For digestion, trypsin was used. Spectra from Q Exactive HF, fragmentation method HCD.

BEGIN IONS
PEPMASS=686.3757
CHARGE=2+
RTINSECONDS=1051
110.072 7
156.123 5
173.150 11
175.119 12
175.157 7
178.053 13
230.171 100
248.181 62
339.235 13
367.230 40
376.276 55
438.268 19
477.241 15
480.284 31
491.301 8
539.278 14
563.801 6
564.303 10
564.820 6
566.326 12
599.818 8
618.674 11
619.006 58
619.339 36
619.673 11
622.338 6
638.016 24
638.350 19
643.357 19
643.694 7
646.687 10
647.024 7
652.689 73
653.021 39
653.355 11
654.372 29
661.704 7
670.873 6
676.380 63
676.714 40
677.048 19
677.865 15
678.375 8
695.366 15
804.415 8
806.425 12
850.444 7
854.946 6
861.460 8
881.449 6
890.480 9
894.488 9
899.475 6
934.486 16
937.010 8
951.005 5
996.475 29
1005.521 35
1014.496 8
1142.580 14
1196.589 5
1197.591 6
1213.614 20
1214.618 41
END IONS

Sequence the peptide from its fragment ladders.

Neutral mass 1370.737 Da (precursor m/z 686.3757, 2+).

Reading from the C-terminal end, the y series starts at water plus a proton (19.018):
y1 376.276: +357.258 = K(+229.16)
y2 491.301: +115.025 = D
y4 806.425: +315.124 = possibly E + W (order not shown)
y5 934.486: +128.061 = Q
y6 1005.521: +71.035 = A
From the end of the y ladder to the whole peptide (MH+): 366.22 = H with the terminal +229.16

b ladder as read from the N-terminus, with a proton (1.007) as the base:
b1 367.230: +366.223 = H with the terminal +229.16
b2 438.268: +71.038 = A
b3 566.326: +128.058 = Q
b4 695.366: +129.040 = E
b5 881.449: +186.083 = W
b6 996.475: +115.026 = D
Step from the last b ion to MH+ less water: 357.26 = K(+229.16)

Matched to (+229.16)-HAQEWDK(+229.16), 1370.735 Da calc.

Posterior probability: 0.99
What each peak is: 376.276 [y1+], 491.301 [y2+], 806.425 [y4+], 934.486 [y5+], 1005.521 [y6+], 367.230 [b1+], 438.268 [b2+], 566.326 [b3+], 695.366 [b4+], 881.449 [b5+], 996.475 [b6+], 339.235 [a1+], 677.865 [parent-NH3++], 110.072 [Imm-H], 230.171 [whole tag]